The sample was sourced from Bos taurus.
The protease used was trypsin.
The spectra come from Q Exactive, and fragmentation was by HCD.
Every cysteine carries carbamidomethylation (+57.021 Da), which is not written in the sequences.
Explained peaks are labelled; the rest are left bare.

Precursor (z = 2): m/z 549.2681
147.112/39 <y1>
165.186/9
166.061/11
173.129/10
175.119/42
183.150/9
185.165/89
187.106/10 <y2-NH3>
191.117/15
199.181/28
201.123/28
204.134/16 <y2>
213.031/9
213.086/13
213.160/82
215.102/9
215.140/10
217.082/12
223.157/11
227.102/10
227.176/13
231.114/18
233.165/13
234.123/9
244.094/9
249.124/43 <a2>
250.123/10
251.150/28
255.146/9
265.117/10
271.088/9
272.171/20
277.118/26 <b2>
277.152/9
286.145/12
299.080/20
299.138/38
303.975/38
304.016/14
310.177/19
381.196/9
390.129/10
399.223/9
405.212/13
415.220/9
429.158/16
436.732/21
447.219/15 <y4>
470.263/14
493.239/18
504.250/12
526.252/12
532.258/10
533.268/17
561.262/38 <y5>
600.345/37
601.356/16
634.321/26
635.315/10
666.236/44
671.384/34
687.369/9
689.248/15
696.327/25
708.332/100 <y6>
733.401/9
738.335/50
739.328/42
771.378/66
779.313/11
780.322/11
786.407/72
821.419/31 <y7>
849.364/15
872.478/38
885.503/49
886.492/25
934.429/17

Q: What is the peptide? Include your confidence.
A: EFIFNNEGK
Confidence in the match: 0.99